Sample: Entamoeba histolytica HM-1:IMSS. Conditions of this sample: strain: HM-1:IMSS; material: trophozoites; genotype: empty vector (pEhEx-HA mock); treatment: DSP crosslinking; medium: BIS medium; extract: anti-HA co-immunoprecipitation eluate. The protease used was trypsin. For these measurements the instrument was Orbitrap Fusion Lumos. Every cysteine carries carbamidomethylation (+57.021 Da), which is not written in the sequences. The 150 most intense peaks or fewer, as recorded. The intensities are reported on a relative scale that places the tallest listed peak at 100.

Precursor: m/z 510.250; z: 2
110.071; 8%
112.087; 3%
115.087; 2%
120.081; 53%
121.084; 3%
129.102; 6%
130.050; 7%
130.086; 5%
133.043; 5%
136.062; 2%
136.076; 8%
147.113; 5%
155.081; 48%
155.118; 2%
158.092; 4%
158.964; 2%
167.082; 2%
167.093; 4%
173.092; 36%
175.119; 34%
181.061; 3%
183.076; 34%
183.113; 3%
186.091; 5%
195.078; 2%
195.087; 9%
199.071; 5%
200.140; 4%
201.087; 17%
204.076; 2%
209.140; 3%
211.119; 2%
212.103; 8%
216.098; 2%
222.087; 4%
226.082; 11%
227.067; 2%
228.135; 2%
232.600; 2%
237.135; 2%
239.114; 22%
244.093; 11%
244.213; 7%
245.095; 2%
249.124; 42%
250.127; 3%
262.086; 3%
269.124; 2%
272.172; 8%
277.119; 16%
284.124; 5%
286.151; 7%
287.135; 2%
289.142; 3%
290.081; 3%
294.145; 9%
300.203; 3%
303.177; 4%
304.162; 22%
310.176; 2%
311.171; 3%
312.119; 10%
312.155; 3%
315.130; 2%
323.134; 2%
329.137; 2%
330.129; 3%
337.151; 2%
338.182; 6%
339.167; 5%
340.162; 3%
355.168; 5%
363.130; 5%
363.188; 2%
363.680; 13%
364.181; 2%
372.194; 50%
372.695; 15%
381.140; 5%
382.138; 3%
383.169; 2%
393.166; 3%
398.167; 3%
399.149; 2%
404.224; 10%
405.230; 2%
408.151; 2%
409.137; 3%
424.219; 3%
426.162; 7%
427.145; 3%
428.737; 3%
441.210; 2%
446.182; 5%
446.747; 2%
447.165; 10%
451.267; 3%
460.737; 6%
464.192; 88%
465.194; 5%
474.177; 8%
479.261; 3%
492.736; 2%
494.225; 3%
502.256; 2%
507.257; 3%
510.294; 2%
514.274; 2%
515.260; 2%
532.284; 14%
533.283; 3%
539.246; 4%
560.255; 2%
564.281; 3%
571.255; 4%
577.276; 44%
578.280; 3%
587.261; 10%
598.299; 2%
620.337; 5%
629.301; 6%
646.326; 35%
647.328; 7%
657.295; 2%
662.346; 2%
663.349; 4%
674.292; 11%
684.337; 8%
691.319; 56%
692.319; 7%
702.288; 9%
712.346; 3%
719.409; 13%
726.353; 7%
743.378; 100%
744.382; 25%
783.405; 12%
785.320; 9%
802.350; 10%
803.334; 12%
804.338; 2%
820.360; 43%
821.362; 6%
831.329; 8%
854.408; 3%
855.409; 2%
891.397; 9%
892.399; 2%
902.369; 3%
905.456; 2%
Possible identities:
* FEPNQTQR (99%)
PTMs: none; Formula: C43H66N14O15; Matched intensity: 35%; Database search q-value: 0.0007; Observed mass: 1018.485 Da
Peak annotations:
112.087  imm R-NH3
120.081  imm F
121.084  imm F M+1
158.092  y_1-NH3
175.119  y_1
249.124  a_2
250.127  a_2 M+1
277.119  b_2
286.151  y_2-NH3
303.177  y_2
340.162  int PNQ
363.188  y_6-H2O 2+
363.680  y_6-NH3 2+
364.181  y_6-NH3 2+ M+1
372.194  y_6 2+
372.695  y_6 2+ M+1
404.224  y_3
405.230  y_3 M+1
441.210  int PNQT
514.274  y_4-H2O
515.260  y_4-NH3
532.284  y_4
533.283  y_4 M+1
629.301  y_5-NH3
646.326  y_5
647.328  y_5 M+1
726.353  y_6-NH3
743.378  y_6
744.382  y_6 M+1
854.408  y_7-H2O
855.409  y_7-H2O M+1
Another precursor seems to contribute: EAENICER, charge 2, m/z 510.73; its peaks: b_2 201.087, y_2 304.162, b_3 330.129, y_3 464.192, y_4 577.276, y_5 691.319, y_6 820.360, y_7 891.397